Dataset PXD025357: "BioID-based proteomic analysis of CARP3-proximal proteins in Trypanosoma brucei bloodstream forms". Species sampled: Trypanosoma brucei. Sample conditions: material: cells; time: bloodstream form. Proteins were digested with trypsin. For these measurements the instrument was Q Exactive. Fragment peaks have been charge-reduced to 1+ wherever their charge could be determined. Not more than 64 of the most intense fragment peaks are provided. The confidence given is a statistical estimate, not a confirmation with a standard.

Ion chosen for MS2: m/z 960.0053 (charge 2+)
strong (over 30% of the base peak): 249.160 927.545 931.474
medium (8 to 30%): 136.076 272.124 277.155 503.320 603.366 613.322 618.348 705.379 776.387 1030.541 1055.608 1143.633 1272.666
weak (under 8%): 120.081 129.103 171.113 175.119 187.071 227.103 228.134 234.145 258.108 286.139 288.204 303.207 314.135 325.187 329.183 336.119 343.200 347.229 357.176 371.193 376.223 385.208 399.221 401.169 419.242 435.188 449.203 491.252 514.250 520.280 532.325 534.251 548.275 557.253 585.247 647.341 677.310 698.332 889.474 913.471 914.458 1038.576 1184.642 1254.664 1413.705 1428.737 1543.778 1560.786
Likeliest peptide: YIVDGVEIVPESNGVLSK at M+1 - leaning, 80%
Precursor neutral mass: 1917.996 Da (M+1 peak)
Peak annotations: 129.103 is y1-H2O | 136.076 is immonium Y | 234.145 is y2 | 249.160 is a2 | 272.124 is VDG internal | 277.155 is b2 | 286.139 is GVE internal | 314.135 is PES internal | 347.229 is y3 | 371.193 is VDGV internal | 376.223 is b3 | 385.208 is IVDG internal | 401.169 is DGVE internal | 491.252 is b4 | 503.320 is y5 | 520.280 is a5 | 548.275 is b5 | 647.341 is b6 | 705.379 is y14-H2O++ | 776.387 is b7 | 889.474 is b8 | 913.471 is y9-NH3 | 1254.664 is y12-NH3